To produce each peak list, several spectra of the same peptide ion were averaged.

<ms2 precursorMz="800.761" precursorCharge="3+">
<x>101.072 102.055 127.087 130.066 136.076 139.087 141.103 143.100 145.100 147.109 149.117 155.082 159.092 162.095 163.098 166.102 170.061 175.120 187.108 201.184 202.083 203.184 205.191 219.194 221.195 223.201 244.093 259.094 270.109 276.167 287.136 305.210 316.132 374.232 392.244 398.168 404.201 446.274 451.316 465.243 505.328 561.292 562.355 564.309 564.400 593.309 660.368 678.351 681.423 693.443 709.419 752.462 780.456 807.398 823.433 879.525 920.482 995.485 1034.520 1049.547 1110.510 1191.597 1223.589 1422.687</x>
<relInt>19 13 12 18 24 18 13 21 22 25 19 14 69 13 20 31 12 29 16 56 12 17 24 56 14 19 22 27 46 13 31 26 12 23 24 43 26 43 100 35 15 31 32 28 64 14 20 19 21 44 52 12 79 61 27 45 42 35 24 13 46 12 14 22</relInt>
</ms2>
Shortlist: {"[+304.2054]-C[+57.0215]VNELNSSVDVWELK[+304.2054]": "99%"}
Molecular formula: C91[13C]14H170N26[15N]2O33S; Calculated mass: 2399.2616 Da; Matched intensity: 32%; Cleavages seen: 11 of 14; Species: Escherichia coli
Assigned peaks:
imm E 102.055
imm W 159.092
intact tag 305.210
y1 451.316
b1 465.243
b2 564.309
y2 564.400
b3 678.351
y3 693.443
b4 807.398
y4 879.525
b5 920.482
b6 1034.520
b10 1422.687

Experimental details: The sample derives from Escherichia coli. Fragment ions were generated by HCD.